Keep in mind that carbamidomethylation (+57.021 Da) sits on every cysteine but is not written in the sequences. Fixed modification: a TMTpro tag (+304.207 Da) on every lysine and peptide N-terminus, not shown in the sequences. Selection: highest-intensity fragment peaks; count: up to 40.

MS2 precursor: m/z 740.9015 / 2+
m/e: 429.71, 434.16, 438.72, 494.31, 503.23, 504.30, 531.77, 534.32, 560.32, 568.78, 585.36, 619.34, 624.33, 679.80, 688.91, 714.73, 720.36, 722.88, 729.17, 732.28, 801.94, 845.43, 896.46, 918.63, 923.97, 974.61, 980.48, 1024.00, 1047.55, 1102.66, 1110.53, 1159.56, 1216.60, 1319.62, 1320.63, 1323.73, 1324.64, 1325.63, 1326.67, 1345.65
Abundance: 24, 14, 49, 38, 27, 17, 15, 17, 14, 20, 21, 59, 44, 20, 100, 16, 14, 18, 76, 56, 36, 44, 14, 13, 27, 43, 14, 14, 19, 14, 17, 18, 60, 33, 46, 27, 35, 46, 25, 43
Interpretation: EEFGETLPVR, 90%
Calculated monoisotopic mass: 1479.7894 Da
Error: -0.6 ppm
Matched intensity: 12%
Bonds covered: 4 of 9
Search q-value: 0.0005
Source protein: Peptide synthetase (KY5_0234, A0A291Q0Y5)
What each peak is: {"b1+": 434.16, "y5+": 585.36, "precursor-H2O++": 732.28, "b5+": 896.46, "y8+": 918.63, "y9+": 1047.55, "b7+": 1110.53}

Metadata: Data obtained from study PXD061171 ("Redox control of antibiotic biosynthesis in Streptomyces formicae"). The sample is from Streptomyces formicae. Sample details: material: whole-cell biomass; medium: SFM agar; time: 5 days growth. Peptides were produced with trypsin as the protease. Instrument and fragmentation method: Orbitrap Eclipse, CID. Fragments were measured at unit resolution, so match them within 0.5 m/z.